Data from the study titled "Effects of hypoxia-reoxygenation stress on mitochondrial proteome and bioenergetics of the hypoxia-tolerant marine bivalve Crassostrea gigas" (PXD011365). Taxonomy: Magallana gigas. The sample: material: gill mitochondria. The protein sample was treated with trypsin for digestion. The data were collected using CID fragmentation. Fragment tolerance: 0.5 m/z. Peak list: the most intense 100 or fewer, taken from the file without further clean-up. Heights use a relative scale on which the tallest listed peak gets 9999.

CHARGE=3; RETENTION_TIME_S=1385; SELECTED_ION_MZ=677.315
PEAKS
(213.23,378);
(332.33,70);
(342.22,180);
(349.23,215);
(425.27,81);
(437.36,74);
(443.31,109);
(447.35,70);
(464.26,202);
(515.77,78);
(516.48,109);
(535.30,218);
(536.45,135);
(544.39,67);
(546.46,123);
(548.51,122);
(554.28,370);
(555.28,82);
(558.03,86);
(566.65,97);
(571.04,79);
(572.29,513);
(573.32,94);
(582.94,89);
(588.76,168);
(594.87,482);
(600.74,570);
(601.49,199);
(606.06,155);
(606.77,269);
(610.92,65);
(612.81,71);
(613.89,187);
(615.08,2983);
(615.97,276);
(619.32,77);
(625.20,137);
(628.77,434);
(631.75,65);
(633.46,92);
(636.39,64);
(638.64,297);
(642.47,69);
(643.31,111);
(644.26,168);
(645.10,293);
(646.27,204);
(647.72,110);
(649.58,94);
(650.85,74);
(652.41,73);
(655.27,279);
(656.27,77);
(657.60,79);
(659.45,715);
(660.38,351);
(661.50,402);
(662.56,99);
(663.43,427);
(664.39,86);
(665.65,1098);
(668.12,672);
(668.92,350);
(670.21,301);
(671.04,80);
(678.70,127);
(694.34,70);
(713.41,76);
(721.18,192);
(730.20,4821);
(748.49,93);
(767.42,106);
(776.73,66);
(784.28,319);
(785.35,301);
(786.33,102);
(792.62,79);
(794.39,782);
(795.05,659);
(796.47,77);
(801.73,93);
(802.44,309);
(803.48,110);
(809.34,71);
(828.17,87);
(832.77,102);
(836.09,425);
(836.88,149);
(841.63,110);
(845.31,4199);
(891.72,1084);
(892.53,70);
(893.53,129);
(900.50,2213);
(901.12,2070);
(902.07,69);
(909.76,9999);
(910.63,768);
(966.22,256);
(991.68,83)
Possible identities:
1) VIETETEPTHTEQADSSR [high]
Chemical formula: C82H132N24O36 | Calculated mass: 2028.9236 Da | Bond coverage: 10 of 17 | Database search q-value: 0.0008 | Observed mass: 2028.923 Da
Fragment annotation:
mz,ion
349.23,y3
464.26,y4
535.30,y5
663.43,y6
615.08,y11++
730.20,y13++
794.39,y14++
845.31,y15++
909.76,y16++
966.22,y17++
213.23,b2
572.29,b5
802.44,b7
900.50,y16-H2O++
554.28,b5-H2O
555.28,b5-H2O isotope
573.32,b5 isotope
664.39,y6 isotope
803.48,b7 isotope